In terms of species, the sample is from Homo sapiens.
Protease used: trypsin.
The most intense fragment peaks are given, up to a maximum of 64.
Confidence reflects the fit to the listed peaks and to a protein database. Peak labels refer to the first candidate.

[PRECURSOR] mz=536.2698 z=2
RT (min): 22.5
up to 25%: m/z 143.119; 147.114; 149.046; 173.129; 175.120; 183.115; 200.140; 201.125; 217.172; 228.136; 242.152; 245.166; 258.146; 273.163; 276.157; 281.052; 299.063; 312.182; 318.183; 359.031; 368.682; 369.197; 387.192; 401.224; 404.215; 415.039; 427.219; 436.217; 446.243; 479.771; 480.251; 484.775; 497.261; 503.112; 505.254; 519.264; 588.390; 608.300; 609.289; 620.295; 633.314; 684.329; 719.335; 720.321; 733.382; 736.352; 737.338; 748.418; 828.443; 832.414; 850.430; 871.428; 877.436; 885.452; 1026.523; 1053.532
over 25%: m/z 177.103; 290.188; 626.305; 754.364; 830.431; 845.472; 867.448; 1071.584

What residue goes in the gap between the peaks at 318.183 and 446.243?
Difference 128.060, in line with glutamine (Q) (residue mass 128.059).

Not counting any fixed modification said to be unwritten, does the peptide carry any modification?
Yes. To be listed: carbamidomethylation on the N-terminus.

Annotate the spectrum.
175.120 [y1], 177.103 [a1], 242.152 [int. LQ], 290.188 [a2], 312.182 [y2], 318.183 [b2], 368.682 [y6-H2O++], 446.243 [b3], 497.261 [y4], 608.300 [y5-H2O], 626.305 [y5], 736.352 [y6-H2O], 737.338 [y6-NH3], 754.364 [y6], 850.430 [y7-NH3], 867.448 [y7]

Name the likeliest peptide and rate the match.
(+57.02)-FLQEQGHR, probable, 85%; else something else, outside chance, 15%

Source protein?
Complement component C8 gamma chain (C8G, P07360), residues 62 to 69.

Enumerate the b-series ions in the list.
b2 and b3.

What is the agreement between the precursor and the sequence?
That is an error of -0.6 ppm, since the calculated m/z is 536.2701.

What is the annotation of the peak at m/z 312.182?
m/z 312.182: y2, the last 2 residues (HR), charge 1+.